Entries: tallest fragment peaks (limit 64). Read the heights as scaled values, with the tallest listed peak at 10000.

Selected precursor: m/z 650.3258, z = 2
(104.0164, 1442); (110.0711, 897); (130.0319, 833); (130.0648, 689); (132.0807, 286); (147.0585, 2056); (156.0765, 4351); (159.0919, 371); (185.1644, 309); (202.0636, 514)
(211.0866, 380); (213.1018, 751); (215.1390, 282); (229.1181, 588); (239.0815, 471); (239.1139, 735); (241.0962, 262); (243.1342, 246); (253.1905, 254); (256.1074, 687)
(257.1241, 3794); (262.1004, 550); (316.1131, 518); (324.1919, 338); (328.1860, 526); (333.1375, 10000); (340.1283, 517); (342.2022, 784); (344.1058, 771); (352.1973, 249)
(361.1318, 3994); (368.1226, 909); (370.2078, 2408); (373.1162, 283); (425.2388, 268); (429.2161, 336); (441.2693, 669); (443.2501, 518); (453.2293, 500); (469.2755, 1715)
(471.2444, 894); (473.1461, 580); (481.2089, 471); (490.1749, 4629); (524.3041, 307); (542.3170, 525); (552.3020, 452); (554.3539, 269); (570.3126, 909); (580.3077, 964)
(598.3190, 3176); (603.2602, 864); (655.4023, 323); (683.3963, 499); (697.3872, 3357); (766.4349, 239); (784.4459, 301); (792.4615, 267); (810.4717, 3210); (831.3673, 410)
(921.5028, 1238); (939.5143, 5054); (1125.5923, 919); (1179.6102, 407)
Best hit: C(+71.04)WELVEVLTH (prob. 0.90)
Chemical formula: C59H90N14O17S; Theoretical neutral mass: 1298.6329 Da; Precursor mass error: +3.2 ppm; Cleavages seen: 9 of 9; Protein's organism: Akkermansia muciniphila; Measured neutral mass: 1298.637 Da; Order taken from the database: none
Peaks accounted for: 156.0765 y1, 257.1241 y2, 370.2078 y3, 469.2755 y4, 598.3190 y5, 697.3872 y6, 810.4717 y7, 939.5143 y8, 1125.5923 y9, 361.1318 b2, 490.1749 b3, 603.2602 b4, 831.3673 b6, 239.1139 y2-18, 352.1973 y3-18, 580.3077 y5-18, 792.4615 y7-18, 921.5028 y8-18, 147.0585 a1, 333.1375 a2, 215.1390 internal LT, 229.1181 internal VE, 243.1342 internal EL, 324.1919 internal ELV-18, 328.1860 internal VEV, 342.2022 internal ELV, 429.2161 internal WEL, 441.2693 internal LVEV, 443.2501 internal EVLT, 471.2444 internal ELVE, 110.0711 imm H, 159.0919 imm W

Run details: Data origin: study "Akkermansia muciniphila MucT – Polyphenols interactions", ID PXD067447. The sample was sourced from Akkermansia muciniphila ATCC BAA-835. The sample: strain: MucT (ATCC BAA-835); material: cells; medium: basal medium; treatment: vehicle control; time: 21 h. The digesting enzyme was trypsin. Acquisition details: instrument Orbitrap Exploris 480, fragmentation HCD.